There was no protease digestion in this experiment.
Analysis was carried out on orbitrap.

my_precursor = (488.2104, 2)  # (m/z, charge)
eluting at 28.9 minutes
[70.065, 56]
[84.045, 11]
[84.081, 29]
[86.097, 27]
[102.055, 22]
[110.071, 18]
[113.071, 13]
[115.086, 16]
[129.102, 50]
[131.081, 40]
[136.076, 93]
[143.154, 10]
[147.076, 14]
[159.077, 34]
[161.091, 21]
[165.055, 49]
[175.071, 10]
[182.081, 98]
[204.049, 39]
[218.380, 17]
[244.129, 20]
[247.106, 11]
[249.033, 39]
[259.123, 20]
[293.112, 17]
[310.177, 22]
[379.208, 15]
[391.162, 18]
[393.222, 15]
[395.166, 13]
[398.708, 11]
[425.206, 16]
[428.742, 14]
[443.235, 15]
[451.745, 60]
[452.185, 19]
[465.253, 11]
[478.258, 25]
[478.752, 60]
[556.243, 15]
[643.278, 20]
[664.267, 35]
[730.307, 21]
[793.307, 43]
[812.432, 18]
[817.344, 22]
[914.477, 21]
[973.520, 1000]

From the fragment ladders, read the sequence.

The precursor ion (m/z 488.2104, charge 2+) has a neutral mass of 974.406 Da.

Here is the y series, read from the C-terminus and starting from water plus a proton (19.018):
y1 182.081: +163.063 = Y
y2 310.177: +128.096 = K
y3 425.206: +115.029 = D
y4 556.243: +131.037 = M
y5 643.278: +87.035 = S
y6 730.307: +87.029 = S
y7 817.344: +87.037 = S
Step from the final y ion to the whole peptide (MH+): 158.07 = possibly A + S, or G + T (order not shown)

These singly charged ions give only part of the sequence: <gap 158.07>SSSMDKY.

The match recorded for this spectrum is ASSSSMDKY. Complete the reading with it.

- AS: calculated 158.069, observed 158.07
Total: 974.402 Da calculated, 974.406 Da from the precursor.

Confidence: 99%
Identified fragments:
y1: 182.08
y2: 310.18
y3: 425.21
y4: 556.24
y5: 643.28
y6: 730.31
y7: 817.34
b2: 159.08
a2: 131.08
Imm-K-NH3: 84.08
Imm-Y: 136.08